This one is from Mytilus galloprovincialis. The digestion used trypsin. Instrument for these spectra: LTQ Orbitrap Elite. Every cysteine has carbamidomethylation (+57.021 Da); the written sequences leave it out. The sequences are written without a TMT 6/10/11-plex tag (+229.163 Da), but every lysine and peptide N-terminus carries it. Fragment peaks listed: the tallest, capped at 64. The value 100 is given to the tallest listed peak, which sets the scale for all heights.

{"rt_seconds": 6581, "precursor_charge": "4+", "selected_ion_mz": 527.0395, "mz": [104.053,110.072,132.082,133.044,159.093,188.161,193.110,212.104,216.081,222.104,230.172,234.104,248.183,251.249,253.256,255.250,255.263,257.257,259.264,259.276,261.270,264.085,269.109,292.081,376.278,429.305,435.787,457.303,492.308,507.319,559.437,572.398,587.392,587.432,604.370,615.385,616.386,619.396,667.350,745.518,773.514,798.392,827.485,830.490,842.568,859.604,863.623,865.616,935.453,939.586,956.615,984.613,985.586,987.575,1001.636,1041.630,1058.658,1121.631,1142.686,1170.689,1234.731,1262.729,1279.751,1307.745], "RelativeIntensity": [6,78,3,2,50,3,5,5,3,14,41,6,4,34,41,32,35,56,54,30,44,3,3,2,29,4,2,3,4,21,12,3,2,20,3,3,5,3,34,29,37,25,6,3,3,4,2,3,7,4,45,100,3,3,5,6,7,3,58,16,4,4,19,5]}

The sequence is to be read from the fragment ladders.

For precursor m/z 527.0395 and charge 4+: neutral mass 2104.129 Da.

y series, reading in from the C-terminus, initial value water plus a proton (19.018):
y1 376.278: +357.260 = K(+229.16)
y2 507.319: +131.041 = M
y3 667.350: +160.031 = C(+57.02)
y4 798.392: +131.042 = M
y5 935.453: +137.061 = H
Remaining mass between the last y ion and MH+: 1169.68 = a gap of unknown composition

With a proton (1.007) as the starting point, the b ladder from the N-terminus reads:
b1 587.432: +586.425 = K(+229.16) with the terminal +229.16
b2 773.514: +186.082 = W
b4 984.613: +211.099 = tentatively N + P, order unknown
b5 1170.689: +186.076 = W
b6 1307.745: +137.056 = H

Putting the steps together: KW[211.099 Da]WHMCMK. This is not a full sequence.

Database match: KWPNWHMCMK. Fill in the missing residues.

PN accounts for the 211.099 gap (calc. 211.096).
Total: 2104.114 Da calculated, 2104.129 Da from the precursor.

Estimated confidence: very high
Ion assignments:
104.053 → M immonium
110.072 → H immonium
133.044 → C(cam) immonium
159.093 → W immonium
212.104 → int. PN
230.172 → cleaved tag
264.085 → int. MC-CO
269.109 → int. HM
292.081 → int. MC
376.278 → y1+
435.787 → b3++
507.319 → y2+
559.437 → a1+
587.432 → b1+
667.350 → y3+
745.518 → a2+
773.514 → b2+
798.392 → y4+
842.568 → a3+
935.453 → y5+
956.615 → a4+
984.613 → b4+
1170.689 → b5+
1279.751 → a6+
1307.745 → b6+